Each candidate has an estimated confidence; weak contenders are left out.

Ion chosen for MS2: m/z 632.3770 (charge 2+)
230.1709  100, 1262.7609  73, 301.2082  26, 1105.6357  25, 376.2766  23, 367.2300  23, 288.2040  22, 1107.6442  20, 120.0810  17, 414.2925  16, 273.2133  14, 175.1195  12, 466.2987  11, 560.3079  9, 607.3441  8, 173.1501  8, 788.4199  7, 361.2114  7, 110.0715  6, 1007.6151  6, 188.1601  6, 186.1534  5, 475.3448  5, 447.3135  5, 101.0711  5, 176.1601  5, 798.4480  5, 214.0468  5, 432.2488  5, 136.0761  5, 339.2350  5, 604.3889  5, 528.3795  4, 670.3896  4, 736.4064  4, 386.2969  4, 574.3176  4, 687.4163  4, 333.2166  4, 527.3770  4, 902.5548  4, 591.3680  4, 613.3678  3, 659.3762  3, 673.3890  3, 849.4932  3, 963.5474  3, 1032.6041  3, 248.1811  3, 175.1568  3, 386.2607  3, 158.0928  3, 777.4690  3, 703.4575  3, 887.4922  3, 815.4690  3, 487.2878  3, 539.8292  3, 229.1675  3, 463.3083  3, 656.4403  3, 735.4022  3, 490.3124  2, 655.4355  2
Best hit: (tmt)-AWSVQK(tmt)S (90%)
Error: +0.5 ppm; Intensity explained: 28%; Backbone bonds with an ion: 5 of 6; Source protein: Kynurenine--oxoglutarate transaminase 3 (KYAT3, Q6YP21); Residues: 448-454; Species: Homo sapiens
Peaks accounted for: 230.1709 cleaved tag; 301.2082 b1; 273.2133 a1; 101.0711 immonium Q; 574.3176 b3; 591.3680 y3; 673.3890 b4; 963.5474 y6; 777.4690 y5; 487.2878 b2; 463.3083 y2

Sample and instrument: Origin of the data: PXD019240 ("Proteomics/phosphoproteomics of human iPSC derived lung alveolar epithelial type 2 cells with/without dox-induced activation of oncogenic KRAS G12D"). Organism of origin: Homo sapiens. The sample: strain: iPSC line with NKX2-1 GFP and SFTPC tdTomato reporters; material: iPSC-derived alveolar epithelial type 2 cells; genotype: doxycycline-inducible KRAS G12D in AAVS1; extract: whole proteome; tmt mix: doxycycline vs vehicle. The digesting enzyme was trypsin. Instrument of acquisition: Q Exactive HF-X. Note that fragments of known charge are reported as if singly charged.